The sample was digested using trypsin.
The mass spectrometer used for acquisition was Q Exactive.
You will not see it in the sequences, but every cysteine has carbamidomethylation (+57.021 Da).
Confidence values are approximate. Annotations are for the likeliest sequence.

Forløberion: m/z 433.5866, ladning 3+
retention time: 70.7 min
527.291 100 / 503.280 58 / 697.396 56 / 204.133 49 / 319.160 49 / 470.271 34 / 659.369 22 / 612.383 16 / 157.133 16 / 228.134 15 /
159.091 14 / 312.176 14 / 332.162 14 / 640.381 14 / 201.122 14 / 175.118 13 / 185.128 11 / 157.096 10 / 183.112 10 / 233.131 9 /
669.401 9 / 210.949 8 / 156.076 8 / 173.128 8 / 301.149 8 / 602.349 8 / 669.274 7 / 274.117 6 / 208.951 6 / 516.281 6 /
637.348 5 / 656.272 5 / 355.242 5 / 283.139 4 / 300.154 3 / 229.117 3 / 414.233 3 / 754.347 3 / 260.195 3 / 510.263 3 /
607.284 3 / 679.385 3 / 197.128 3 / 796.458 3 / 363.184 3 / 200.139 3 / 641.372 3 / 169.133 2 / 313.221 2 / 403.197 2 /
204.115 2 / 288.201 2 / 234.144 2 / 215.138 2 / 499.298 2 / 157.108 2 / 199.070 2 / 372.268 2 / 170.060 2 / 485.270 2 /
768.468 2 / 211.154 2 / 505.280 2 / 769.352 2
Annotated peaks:
- y2 +GK, 204.133
- y3 +D, 319.160
- y5 +AI, 503.280
- y6 +V, 602.349
- y7 +G, 659.369
- b3 +RVV, 355.242
- b4 +D, 470.271
- b5 +G, 527.291
- b6 +L, 640.381
- b7 +G, 697.396
- b8 +V, 796.458
- y3-18, 301.149
- y4-18, 414.233
- y5-18, 485.270
- b5-17, 510.263
- b6-17(2+), 312.176
- b7-18, 679.385
- a5, 499.298
- a6, 612.383
- a7, 669.401
- a8, 768.468
- internal GV, 157.096
- internal AI-28, 157.133
- internal AI, 185.128
- internal ID-28, 201.122
- internal GLG, 228.134
- internal ID, 229.117
- internal AID, 300.154
Hits:
* RVVDGLGVAIDGK | high, 99%
Share of listed intensity explained: 75% | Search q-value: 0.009 | Precursor neutral mass: 1297.738 Da | Termini: one end was not made by the enzyme | Stretches of unproven order: R1-V3, A9-I10, G12-K13